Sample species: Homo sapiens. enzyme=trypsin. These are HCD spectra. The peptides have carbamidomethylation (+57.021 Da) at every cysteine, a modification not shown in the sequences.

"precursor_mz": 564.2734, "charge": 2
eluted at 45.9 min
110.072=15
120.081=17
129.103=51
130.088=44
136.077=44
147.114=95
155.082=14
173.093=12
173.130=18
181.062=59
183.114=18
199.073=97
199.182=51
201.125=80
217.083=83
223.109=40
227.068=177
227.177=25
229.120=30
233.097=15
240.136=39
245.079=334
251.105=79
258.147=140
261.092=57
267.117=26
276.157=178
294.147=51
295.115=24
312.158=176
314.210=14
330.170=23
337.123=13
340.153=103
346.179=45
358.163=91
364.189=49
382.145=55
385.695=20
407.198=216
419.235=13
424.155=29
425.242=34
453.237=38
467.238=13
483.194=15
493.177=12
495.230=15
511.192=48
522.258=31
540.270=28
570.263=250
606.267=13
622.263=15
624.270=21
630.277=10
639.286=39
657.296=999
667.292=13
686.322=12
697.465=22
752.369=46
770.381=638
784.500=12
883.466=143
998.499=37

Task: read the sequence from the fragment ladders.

The neutral mass is 1126.532 Da for the 2+ precursor at m/z 564.2734.

y ladder as read from the C-terminus, with water plus a proton (19.018) as the base:
y1 147.114: +128.096 = K
y2 276.157: +129.043 = E
y3 407.198: +131.041 = M
y4 570.263: +163.065 = Y
y5 657.296: +87.033 = S
y6 770.381: +113.085 = L/I
y7 883.466: +113.085 = L/I
y8 998.499: +115.033 = D
Last y ion to MH+: 129.04 = E

b-ion series, N-terminus onward, starting at 1.007 (a proton):
b2 245.079: +244.072 = a gap (could be D + E, or M(+15.99) + P, in either order)
b3 358.163: +113.084 = L/I

The sequence assigned to this spectrum is EDILSYMEK, and its computed mass is 1126.522 Da. Caveat: nothing in these steps tells L from I.

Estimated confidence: 99%
Ions assigned: 129.103 -> y1-H2O; 130.088 -> y1-NH3; 136.077 -> imm Y; 147.114 -> y1; 173.130 -> int. LS-CO; 183.114 -> int. LS-H2O; 199.182 -> int. IL-CO; 201.125 -> int. LS; 217.083 -> a2; 223.109 -> int. SY-CO; 227.068 -> b2-H2O; 227.177 -> int. IL; 229.120 -> int. DI; 233.097 -> int. ME-CO; 245.079 -> b2; 251.105 -> int. SY; 258.147 -> y2-H2O; 261.092 -> int. ME; 267.117 -> int. YM-CO; 276.157 -> y2; 295.115 -> int. YM; 314.210 -> int. ILS; 330.170 -> a3; 340.153 -> b3-H2O; 346.179 -> int. LSY-H2O; 358.163 -> b3; 364.189 -> int. LSY; 382.145 -> int. SYM; 385.695 -> y6^2+; 407.198 -> y3; 424.155 -> int. YME; 453.237 -> b4-H2O; 495.230 -> int. LSYM; 511.192 -> int. SYME; 540.270 -> b5-H2O; 570.263 -> y4; 639.286 -> y5-H2O; 657.296 -> y5; 752.369 -> y6-H2O; 770.381 -> y6; 883.466 -> y7; 998.499 -> y8